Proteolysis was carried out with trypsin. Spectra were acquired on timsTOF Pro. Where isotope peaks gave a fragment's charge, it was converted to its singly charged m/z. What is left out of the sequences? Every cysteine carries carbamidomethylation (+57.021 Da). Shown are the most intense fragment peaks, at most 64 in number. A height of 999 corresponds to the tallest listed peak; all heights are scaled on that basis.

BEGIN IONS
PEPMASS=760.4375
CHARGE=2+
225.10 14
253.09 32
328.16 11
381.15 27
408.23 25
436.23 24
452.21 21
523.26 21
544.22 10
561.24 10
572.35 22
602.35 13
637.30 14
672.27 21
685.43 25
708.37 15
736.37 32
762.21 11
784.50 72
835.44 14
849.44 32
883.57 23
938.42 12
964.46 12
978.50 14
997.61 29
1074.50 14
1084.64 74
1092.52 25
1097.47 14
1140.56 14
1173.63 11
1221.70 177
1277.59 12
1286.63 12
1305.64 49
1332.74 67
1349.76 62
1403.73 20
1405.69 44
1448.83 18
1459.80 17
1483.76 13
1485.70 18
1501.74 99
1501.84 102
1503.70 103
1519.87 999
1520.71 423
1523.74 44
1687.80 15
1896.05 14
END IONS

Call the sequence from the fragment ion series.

The precursor m/z of 760.4375 at charge 2+ translates to a neutral mass of 1518.860 Da.

y ions read from the C-terminal end; the starting point is water plus a proton (19.018):
y? 572.35: +553.33 = a stretch of undetermined residues
y? 685.43: +113.08 = L/I
y? 784.50: +99.07 = V
y? 883.57: +99.07 = V
y? 997.61: +114.04 = N
y? 1084.64: +87.03 = S
y? 1221.70: +137.06 = H
y? 1349.76: +128.06 = Q
y? 1448.83: +99.07 = V
Last y ion to MH+: 71.04 = A

b series, reading in from the N-terminus, initial value a proton (1.007):
b? 436.23: +435.22 = a stretch of undetermined residues
b? 523.26: +87.03 = S
b? 637.30: +114.04 = N
b? 736.37: +99.07 = V
b? 835.44: +99.07 = V

These steps get as far as AVQHSNVVL[gap 553.33], leaving the gaps open. Each L may be isoleucine.

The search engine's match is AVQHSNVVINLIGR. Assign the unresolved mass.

Gap 553.33 -> NLIGR (553.334)
The peptide's calculated mass is 1518.863 Da.

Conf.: 99%
Peak assignments: 1519.87 parent+ | 1221.70 y(11)+ | 1084.64 y(10)+ | 784.50 y(7)+ | 1332.74 y(12)-NH3+ | 1349.76 y(12)+ | 736.37 b(7)+ | 997.61 y(9)+ | 685.43 y(6)+ | 408.23 a(4)+ | 436.23 b(4)+ | 883.57 y(8)+ | 572.35 y(5)+ | 523.26 b(5)+ | 1448.83 y(13)+ | 637.30 b(6)+ | 835.44 b(8)+ | 602.35 y(11)-H2O++